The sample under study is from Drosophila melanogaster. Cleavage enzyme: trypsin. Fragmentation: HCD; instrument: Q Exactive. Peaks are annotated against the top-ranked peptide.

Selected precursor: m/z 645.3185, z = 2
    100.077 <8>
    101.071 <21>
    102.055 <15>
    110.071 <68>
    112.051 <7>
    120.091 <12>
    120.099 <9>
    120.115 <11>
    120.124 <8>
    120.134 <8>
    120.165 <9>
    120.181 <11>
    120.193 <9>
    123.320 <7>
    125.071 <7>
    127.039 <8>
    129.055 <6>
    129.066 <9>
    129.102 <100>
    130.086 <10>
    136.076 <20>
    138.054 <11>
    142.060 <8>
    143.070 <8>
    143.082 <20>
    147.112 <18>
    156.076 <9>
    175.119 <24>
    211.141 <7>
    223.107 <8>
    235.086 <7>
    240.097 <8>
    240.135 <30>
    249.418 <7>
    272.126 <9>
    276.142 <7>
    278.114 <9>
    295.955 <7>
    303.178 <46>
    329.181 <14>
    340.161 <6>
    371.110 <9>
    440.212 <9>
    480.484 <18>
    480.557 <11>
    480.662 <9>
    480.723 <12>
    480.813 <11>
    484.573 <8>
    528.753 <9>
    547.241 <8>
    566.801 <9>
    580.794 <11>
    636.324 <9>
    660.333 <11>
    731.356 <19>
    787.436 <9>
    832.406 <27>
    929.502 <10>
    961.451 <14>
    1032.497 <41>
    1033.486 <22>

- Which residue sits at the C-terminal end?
  That is arginine (R).

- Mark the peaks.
  m/z 303.18: y2
m/z 1032.50: y9
m/z 240.14: b2-H2O
m/z 832.41: y7
m/z 175.12: y1
m/z 101.07: immonium Q
m/z 731.36: y6
m/z 102.06: a1
m/z 961.45: y8
m/z 329.18: b3
m/z 580.79: y10^2
m/z 660.33: y5
m/z 636.32: parent-H2O^2
m/z 440.21: b4-H2O
m/z 547.24: y4

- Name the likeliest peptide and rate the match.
  EKAETALEDQR (confidence 99%)

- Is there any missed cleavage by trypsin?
  missed=1; after K2.